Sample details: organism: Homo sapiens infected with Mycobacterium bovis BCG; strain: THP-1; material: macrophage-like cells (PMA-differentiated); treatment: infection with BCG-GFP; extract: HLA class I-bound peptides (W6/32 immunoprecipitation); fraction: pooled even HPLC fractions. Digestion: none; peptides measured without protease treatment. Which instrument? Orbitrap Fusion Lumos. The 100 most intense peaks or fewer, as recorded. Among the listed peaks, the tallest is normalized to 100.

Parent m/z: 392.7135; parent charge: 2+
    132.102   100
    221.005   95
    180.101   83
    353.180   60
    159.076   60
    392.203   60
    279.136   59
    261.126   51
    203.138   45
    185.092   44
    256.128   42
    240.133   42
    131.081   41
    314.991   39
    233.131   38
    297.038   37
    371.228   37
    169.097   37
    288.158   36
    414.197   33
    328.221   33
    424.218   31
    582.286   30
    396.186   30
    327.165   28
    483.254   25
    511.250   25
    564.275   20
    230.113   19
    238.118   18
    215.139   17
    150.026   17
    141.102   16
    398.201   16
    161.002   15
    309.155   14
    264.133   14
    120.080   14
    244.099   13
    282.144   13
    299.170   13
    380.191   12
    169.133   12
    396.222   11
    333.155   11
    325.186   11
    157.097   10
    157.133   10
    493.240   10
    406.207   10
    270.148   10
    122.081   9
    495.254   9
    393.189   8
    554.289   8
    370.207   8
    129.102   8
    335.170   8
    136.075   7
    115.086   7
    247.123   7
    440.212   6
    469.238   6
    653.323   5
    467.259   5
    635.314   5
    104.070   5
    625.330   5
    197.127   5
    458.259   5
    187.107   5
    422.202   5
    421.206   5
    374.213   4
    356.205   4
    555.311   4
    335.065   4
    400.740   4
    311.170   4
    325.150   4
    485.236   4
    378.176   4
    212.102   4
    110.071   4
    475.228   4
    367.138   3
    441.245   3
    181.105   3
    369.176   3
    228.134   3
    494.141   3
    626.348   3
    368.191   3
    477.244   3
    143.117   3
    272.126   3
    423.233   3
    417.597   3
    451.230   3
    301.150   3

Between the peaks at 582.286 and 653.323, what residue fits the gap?
For a gap of 71.037, the match is alanine (A), with residue mass 71.037.

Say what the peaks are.
132.102 → y1
353.180 → internal APSP
159.076 → b2
203.138 → y2
256.128 → internal APS
240.133 → internal AAP
131.081 → a2
371.228 → y4
414.197 → b5
424.218 → internal PSPAA
582.286 → b7
396.186 → b5-H2O
327.165 → b4
483.254 → a6
511.250 → b6
564.275 → b7-H2O
230.113 → b3
238.118 → internal APS-H2O
309.155 → b4-H2O
264.133 → internal PSP-H2O
282.144 → internal PSP
299.170 → a4
493.240 → b6-H2O
554.289 → a7
653.323 → b8
635.314 → b8-H2O
625.330 → a8
458.259 → y5
555.311 → y6
212.102 → b3-H2O
626.348 → y7

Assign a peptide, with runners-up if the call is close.
SAAPSPAAL
Estimated probability: 98%
Not ruled out: none close